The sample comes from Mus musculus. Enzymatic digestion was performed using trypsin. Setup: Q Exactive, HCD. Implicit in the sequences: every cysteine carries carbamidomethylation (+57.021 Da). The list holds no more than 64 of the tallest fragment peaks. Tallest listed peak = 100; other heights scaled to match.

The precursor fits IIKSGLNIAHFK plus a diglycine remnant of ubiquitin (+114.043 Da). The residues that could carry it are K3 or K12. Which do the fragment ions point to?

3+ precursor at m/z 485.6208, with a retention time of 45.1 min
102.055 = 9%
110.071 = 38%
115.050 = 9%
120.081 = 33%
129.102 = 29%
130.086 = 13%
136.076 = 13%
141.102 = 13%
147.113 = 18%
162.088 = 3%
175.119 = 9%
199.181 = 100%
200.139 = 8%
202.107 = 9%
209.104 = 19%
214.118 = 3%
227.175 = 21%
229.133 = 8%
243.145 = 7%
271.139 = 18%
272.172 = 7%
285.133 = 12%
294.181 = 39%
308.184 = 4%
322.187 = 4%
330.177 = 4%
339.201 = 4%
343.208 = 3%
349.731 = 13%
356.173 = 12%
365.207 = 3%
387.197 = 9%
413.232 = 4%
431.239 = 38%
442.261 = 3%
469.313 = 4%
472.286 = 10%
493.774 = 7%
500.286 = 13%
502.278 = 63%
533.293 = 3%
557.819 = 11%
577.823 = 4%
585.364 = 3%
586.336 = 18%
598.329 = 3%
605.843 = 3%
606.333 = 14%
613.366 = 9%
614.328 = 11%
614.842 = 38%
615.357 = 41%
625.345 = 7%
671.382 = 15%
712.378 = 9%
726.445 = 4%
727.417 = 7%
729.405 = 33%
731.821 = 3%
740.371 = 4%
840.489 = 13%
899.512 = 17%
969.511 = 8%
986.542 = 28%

The modification is on K3: IIK(gg)SGLNIAHFK. Supporting ion data: y2 at 294.181, y4 at 502.278 and y5 at 615.357. Fit: K3, not K12.

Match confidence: almost certain
Labelled peaks:
110.071,imm. H
120.081,imm. F
129.102,y1-H2O
130.086,y1-NH3
147.113,y1
199.181,a2
209.104,int AH
227.175,b2
285.133,int HF
294.181,y2
308.184,y5^2
322.187,int IAH
330.177,int K(gg)S
356.173,int AHF
365.207,y6^2
387.197,int K(gg)SG
413.232,y7-NH3^2
431.239,y3
469.313,b3
493.774,y9^2
500.286,int IK(gg)SG
502.278,y4
598.329,y5-NH3
605.843,y10-H2O^2
606.333,y10-NH3^2
613.366,b5
614.842,y10^2
615.357,y5
671.382,y11^2
712.378,y6-NH3
726.445,b6
729.405,y6
840.489,b7
899.512,y8
969.511,y9-NH3
986.542,y9